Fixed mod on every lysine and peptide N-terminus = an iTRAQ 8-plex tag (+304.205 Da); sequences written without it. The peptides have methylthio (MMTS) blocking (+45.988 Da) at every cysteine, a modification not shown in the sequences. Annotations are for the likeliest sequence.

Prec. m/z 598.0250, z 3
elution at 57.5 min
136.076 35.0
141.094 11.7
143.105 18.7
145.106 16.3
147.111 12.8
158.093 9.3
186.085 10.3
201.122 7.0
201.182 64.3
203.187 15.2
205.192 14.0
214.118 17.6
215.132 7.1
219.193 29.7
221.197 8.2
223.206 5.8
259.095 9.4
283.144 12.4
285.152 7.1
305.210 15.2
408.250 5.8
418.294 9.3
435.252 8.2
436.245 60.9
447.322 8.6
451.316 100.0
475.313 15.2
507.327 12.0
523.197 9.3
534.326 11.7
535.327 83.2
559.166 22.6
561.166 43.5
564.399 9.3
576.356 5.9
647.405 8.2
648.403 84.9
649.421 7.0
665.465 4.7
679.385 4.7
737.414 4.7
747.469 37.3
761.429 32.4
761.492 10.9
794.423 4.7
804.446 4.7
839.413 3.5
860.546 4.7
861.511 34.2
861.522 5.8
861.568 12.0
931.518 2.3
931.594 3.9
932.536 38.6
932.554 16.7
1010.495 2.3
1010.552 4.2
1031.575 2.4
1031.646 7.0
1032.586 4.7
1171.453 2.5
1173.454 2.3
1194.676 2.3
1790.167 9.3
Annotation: {"136.076": "immonium Y", "158.093": "int. NA-CO", "186.085": "int. NA", "214.118": "int. VN", "285.152": "int. VNA", "305.210": "tag ion", "408.250": "a1", "436.245": "b1", "451.316": "y1", "507.327": "a2", "535.327": "b2", "648.403": "b3", "747.469": "b4", "861.522": "b5", "932.554": "b6", "1194.676": "b8"}
Leading candidate: MVLVNAVYFK 99%
PTMs: only the fixed ones; Share of listed intensity explained: 46%; Observed mass: 1791.053 Da

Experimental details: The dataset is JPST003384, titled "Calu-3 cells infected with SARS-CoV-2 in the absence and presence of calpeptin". The sample analysed here came from Homo sapiens. The sample: strain: Calu-3; material: cells. The sample was digested using trypsin. The mass spectrometer was TripleTOF 5600.